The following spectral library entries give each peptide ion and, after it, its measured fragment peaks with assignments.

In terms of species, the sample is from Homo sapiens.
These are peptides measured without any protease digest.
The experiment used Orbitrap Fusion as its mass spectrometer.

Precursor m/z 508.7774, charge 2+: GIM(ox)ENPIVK
129.102	23	y1-H2O
130.086	14	y1-NH3
143.118	100	a2
147.113	22	y1
171.113	29	b2
173.443	18	?
183.150	8	internal PI-CO
211.144	10	internal PI
246.182	20	y2
277.085	15	internal M(ox)E
310.104	4	?
310.214	5	internal PIV
315.130	5	?
318.148	4	b3
322.224	4	?
325.187	8	internal NPI
327.130	5	?
391.129	20	internal M(ox)EN
391.724	18	?
420.164	4	?
436.220	4	?
452.238	6	?
456.318	52	y4
464.214	4	?
476.776	4	p-CH4SO++
536.274	4	?
537.268	6	?
570.362	25	y5
573.273	5	?
601.265	5	?
681.394	5	y6-H2O
699.406	33	y6
700.341	5	?
709.391	6	?
744.386	3	?
755.420	5	?
782.443	61	y7-CH4SO
846.440	59	y7
876.676	4	?
876.782	4	?
How sure: 99%

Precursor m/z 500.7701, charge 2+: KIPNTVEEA
102.055	40	imm. E
129.102	100	?
155.082	11	?
173.440	13	?
201.087	100	y2-H2O
201.123	8	?
212.103	36	?
213.087	8	?
216.098	7	?
219.098	8	y2
231.098	7	?
241.082	37	?
242.187	14	b2
259.093	16	?
269.125	7	?
295.141	40	internal PNT-H2O
312.120	8	?
313.151	78	internal PNT
330.130	11	y3-H2O
366.215	10	?
367.198	9	?
384.225	16	?
394.209	38	?
412.220	47	internal PNTV
472.288	40	?
513.269	9	?
523.251	14	?
526.336	9	a5
536.320	26	b5-H2O
537.303	14	b5-NH3
541.262	57	internal PNTVE
554.330	34	b5
625.404	20	a6
653.398	13	b6
670.304	16	internal PNTVEE
735.379	17	?
754.449	22	a7
764.430	9	b7-H2O
782.440	28	b7
911.482	7	b8
How sure: 99%

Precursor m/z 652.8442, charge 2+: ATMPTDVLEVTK
104.053	43	imm. M
120.081	7	?
129.102	14	y1-H2O
130.086	3	y1-NH3
136.076	26	?
145.097	7	a2
155.082	7	b2-H2O
171.113	4	?
173.092	10	b2
173.439	16	?
173.448	6	?
243.135	3	internal LE
248.161	8	y2
265.119	15	?
286.123	4	b3-H2O
314.135	19	internal PTD
314.949	4	?
314.976	3	?
347.229	8	y3
359.029	7	?
385.208	9	?
413.205	13	internal PTDV
419.333	4	?
476.272	12	y4
501.782	11	?
527.290	3	?
589.357	18	y5
625.418	5	?
634.197	3	?
655.330	18	internal PTDVLE
688.423	14	y6
699.227	3	?
736.394	3	?
754.400	4	?
803.449	26	y7
874.886	4	?
874.993	3	?
904.500	43	y8
1001.551	100	y9
1132.593	6	y10
How sure: 99%

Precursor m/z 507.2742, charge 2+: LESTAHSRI
110.072	25	imm. H
114.091	6	y1-H2O
159.113	100	?
173.441	4	?
187.108	16	?
203.103	12	?
215.140	15	a2
231.098	6	?
243.134	9	b2
251.151	5	?
270.165	14	?
275.126	5	?
375.236	7	y3
386.210	4	y7++
407.223	7	?
435.212	4	?
512.296	10	y4
528.243	4	?
529.244	7	?
537.315	22	?
539.231	5	?
557.240	9	?
583.332	12	y5
594.303	7	?
595.304	16	?
658.330	11	?
666.300	8	?
684.380	9	y6
694.300	10	?
707.336	5	?
713.313	6	?
724.346	4	?
725.350	9	?
771.413	50	y7
808.388	5	?
811.433	7	?
824.392	5	?
825.393	12	?
826.398	50	?
900.457	19	y8
How sure: 99%

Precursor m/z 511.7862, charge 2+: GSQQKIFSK
101.071	22	imm. Q
105.066	6	?
110.072	28	?
120.081	11	imm. F
129.102	100	y1-H2O
130.086	21	y1-NH3
136.076	21	?
147.113	27	y1
159.113	11	?
161.092	7	?
171.077	11	?
173.443	18	?
189.087	10	?
234.146	16	y2
240.134	6	?
381.214	22	y3
431.246	6	y7-NH3++
437.732	11	?
455.766	11	?
479.190	12	?
494.300	7	y4
537.319	6	?
617.421	7	?
642.355	6	b6
662.346	5	?
663.348	17	?
674.357	15	?
704.448	24	?
731.409	23	?
750.456	7	y6
778.382	6	?
788.423	5	?
789.329	23	?
833.513	30	?
837.453	10	?
864.408	6	?
865.402	35	?
876.424	6	?
894.453	7	?
951.496	6	?
How sure: 99%

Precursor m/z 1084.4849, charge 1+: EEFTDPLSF
166.086	9	y1
173.443	13	?
183.149	100	?
199.072	15	?
201.124	12	?
211.144	83	?
213.087	17	?
217.083	8	?
221.129	9	?
231.098	19	a2
231.113	33	?
241.082	17	?
249.124	14	?
253.118	36	y2
259.093	48	b2
280.166	13	internal PLS-H2O
298.176	59	internal PLS
314.135	9	internal TDP
326.171	17	internal DPL
327.155	8	?
340.187	9	?
342.146	11	?
346.140	30	internal FTD-H2O
360.155	20	?
364.150	24	internal FTD
388.151	22	?
406.161	12	b3
413.203	10	internal DPLS
427.219	8	internal TDPL
445.245	26	y4-H2O
453.177	9	?
463.255	61	y4
469.230	8	?
471.188	40	?
489.198	22	b4-H2O
540.210	9	?
586.214	22	?
604.226	16	b5-H2O
622.235	7	b5
690.296	10	?
How sure: 99%